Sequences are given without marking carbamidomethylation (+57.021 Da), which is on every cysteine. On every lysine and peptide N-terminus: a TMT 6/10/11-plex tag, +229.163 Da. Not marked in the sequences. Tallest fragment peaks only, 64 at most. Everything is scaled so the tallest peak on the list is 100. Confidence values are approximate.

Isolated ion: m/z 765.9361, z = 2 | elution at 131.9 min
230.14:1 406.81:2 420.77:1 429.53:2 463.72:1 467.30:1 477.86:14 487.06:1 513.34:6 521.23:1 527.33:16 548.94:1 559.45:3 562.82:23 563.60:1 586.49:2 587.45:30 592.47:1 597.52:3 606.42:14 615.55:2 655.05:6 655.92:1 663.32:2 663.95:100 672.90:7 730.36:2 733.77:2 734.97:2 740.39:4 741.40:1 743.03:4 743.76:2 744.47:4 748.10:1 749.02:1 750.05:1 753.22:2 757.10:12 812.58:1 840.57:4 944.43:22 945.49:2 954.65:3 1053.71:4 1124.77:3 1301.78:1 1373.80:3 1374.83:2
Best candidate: KPGVNVASDW
Match confidence: 0.99
Elemental formula: C64[13C]8H113N15[15N]2O19 | Calculated mass: 1529.8608 Da | Bond coverage: 7 of 9 | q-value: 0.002 | Specificity: one end was not made by the enzyme | Residues the ladder does not order: P2-V4
Annotated peaks:
- y9, 944.43
- b1, 587.45
- b4, 840.57
- b5, 954.65
- b5^2, 477.86
- b6, 1053.71
- b6^2, 527.33
- b7, 1124.77
- b7^2, 562.82
- b8^2, 606.42
- b9^2, 663.95
- a1, 559.45
- parent-H2O^2, 757.10
- y9 iso1, 945.49

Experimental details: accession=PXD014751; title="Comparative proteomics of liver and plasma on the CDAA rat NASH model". organism=Rattus norvegicus. Experimental condition: strain: Han Wistar (RjHan:WI); time: 12 weeks on diet; diet: CDAA and CSAA animals mixed in one TMT plex. Digestion enzyme: trypsin. The fragmentation method was CID, and the measurements were made on Orbitrap Fusion Lumos. Expect fragment mass errors of up to 0.5 m/z.